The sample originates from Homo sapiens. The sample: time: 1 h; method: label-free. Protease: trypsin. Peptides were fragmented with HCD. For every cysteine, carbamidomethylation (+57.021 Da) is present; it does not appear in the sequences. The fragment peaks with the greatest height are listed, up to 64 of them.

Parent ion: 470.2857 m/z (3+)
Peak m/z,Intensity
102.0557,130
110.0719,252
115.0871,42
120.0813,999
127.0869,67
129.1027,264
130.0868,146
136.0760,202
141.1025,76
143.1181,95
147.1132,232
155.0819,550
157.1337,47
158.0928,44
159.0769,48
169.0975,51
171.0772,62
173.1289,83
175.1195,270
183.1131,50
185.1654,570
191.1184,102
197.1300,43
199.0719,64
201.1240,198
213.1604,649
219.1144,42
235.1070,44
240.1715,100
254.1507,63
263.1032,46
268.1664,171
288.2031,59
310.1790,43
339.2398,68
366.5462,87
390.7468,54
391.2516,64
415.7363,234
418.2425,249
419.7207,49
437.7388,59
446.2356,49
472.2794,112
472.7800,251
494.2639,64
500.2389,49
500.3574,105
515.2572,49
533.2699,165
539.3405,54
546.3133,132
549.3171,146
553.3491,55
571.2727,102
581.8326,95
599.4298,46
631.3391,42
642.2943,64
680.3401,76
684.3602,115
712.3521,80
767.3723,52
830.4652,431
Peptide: VLVPGIPGHHAAIK, probability 0.90
Modified residues: none; Molecular formula: C66H109N19O15; Calculated monoisotopic mass: 1407.8351 Da; Matched intensity: 39%; Taxon: Homo sapiens
Peaks accounted for: 147.1132 y1; 830.4652 y8; 415.7363 y8²⁺; 472.2794 y9²⁺; 549.3171 y11²⁺; 366.5462 y11³⁺; 213.1604 b2; 129.1027 y1-H2O; 130.0868 y1-NH3; 185.1654 a2; 254.1507 int(VPG); 268.1664 int(PGI); 500.2389 int(PGHHA); 571.2727 int(PGHHAA); 110.0719 imm H